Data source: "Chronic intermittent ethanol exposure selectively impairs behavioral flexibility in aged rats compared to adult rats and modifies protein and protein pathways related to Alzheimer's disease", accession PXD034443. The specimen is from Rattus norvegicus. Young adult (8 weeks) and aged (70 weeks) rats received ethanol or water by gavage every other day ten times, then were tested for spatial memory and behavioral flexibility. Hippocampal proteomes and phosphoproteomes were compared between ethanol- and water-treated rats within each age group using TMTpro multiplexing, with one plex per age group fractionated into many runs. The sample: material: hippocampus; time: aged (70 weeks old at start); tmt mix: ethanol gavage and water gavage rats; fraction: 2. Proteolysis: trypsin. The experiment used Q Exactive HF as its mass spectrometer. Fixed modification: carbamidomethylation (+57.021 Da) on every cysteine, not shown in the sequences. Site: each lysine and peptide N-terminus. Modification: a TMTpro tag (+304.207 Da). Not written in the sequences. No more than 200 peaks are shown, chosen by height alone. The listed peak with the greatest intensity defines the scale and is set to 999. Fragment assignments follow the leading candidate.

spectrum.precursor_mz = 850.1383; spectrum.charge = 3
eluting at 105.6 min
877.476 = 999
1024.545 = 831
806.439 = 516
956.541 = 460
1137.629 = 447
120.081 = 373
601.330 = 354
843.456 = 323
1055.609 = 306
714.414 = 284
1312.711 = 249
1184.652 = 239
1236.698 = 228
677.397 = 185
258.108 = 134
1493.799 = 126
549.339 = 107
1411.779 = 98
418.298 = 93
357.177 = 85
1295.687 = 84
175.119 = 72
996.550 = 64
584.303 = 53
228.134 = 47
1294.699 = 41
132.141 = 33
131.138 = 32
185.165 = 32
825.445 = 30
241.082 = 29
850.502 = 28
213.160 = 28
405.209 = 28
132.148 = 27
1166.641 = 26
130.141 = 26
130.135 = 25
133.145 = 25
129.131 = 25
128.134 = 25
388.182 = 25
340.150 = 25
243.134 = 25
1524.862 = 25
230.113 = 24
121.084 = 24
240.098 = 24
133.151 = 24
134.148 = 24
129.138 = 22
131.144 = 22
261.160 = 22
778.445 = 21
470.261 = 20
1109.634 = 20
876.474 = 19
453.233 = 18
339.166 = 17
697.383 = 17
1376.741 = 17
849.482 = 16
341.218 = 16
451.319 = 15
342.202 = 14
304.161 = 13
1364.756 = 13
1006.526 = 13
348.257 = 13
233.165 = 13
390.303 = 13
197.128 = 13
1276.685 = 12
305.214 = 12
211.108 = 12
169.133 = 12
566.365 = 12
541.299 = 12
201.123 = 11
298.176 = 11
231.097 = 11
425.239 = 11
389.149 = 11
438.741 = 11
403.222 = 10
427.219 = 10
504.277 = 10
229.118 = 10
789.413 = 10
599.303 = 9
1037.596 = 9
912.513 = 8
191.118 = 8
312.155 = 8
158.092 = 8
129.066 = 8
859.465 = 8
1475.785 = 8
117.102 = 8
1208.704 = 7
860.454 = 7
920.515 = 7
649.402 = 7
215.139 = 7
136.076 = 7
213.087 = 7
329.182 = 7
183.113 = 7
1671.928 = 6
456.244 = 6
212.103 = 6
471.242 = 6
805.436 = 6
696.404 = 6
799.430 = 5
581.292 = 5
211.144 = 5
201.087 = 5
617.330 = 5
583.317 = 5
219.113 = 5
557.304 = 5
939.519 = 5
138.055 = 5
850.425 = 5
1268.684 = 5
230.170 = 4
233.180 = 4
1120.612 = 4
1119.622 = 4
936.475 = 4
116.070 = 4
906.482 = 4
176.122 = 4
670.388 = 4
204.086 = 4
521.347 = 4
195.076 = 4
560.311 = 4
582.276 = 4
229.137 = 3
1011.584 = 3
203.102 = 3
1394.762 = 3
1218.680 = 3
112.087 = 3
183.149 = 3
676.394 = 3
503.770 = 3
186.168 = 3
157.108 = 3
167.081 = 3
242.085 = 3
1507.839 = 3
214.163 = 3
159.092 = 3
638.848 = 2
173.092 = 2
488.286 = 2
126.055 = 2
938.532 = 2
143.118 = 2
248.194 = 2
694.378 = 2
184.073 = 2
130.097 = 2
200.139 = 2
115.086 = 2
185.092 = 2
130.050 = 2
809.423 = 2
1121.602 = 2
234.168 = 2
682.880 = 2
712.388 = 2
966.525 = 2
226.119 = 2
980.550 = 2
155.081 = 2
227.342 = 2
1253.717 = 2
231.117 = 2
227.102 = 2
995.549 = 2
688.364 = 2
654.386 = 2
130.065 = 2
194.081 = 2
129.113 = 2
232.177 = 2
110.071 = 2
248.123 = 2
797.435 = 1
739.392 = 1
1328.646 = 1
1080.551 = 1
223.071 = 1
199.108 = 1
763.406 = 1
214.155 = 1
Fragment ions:
175.119,y(1)
304.161,y(2)
405.209,y(3)
504.277,y(4)
601.330,y(5)
714.414,y(6)
843.456,y(7)
956.541,y(8)
1055.609,y(9)
1184.652,y(10)
1312.711,y(11)
1411.779,y(12)
1524.862,y(13)
1671.928,y(14)
418.298,b(1)
549.339,b(2)
677.397,b(3)
806.439,b(4)
877.476,b(5)
1024.545,b(6)
1137.629,b(7)
1236.698,b(8)
1364.756,b(9)
1493.799,b(10)
157.108,y(1)-H2O
158.092,y(1)-NH3
388.182,y(3)-NH3
583.317,y(5)-H2O
584.303,y(5)-NH3
696.404,y(6)-H2O
697.383,y(6)-NH3
825.445,y(7)-H2O
938.532,y(8)-H2O
939.519,y(8)-NH3
470.261,y(8)-NH3²⁺
1037.596,y(9)-H2O
1166.641,y(10)-H2O
1294.699,y(11)-H2O
1295.687,y(11)-NH3
1394.762,y(12)-NH3
1507.839,y(13)-NH3
789.413,b(4)-NH3
859.465,b(5)-H2O
860.454,b(5)-NH3
1006.526,b(6)-H2O
1119.622,b(7)-H2O
1120.612,b(7)-NH3
1218.680,b(8)-H2O
1475.785,b(10)-H2O
390.303,a(1)
521.347,a(2)
649.402,a(3)
778.445,a(4)
849.482,a(5)
996.550,a(6)
1109.634,a(7)
1208.704,a(8)
169.133,internal PV-CO
173.092,internal EA-CO
183.113,internal VT-H2O
183.149,internal LP-CO
185.165,internal LV-CO
191.118,internal AF-CO
197.128,internal PV
200.139,internal VQ-CO
201.087,internal EA
201.123,internal VT
203.102,internal TE-CO
211.108,internal EV-H2O
211.144,internal LP
213.087,internal TE-H2O
213.160,internal LV
215.139,internal IE-CO
219.113,internal AF
228.134,internal VQ
229.118,internal EV
230.113,internal QE-CO
231.097,internal TE
233.165,internal FL-CO
240.098,internal QE-H2O
243.134,internal IE
258.108,internal QE
261.160,internal FL
298.176,internal PVT
339.166,internal VQE-H2O
341.218,internal LVQ
342.202,internal EVI
357.177,internal VQE
389.149,internal MQE
427.219,internal PVTE
456.244,internal VQEV
471.242,internal EVIE
488.286,internal FLVQ
112.087,immonium R-NH3
120.081,immonium F
129.113,immonium R
305.214,whole tag
128.134,tag reporter
129.131,tag reporter
129.138,tag reporter
130.135,tag reporter
130.141,tag reporter
131.138,tag reporter
131.144,tag reporter
132.141,tag reporter
132.148,tag reporter
133.145,tag reporter
133.151,tag reporter
134.148,tag reporter
121.084,immonium F M+1
176.122,y(1) M+1
186.168,internal LV-CO M+1
214.163,internal LV M+1
229.137,internal VQ M+1
231.117,internal QE-CO M+1
234.168,internal FL-CO M+1
Candidate: IMQEAFLVQEVIELPVTER
Est. probability: 99%
Formula: C109[13C]7H191N25[15N]2O34S
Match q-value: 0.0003
Source protein: Potential RabGAP (Tbc1d10a, Q566D9)
Protein positions: 341-359
Stretches of unproven order: none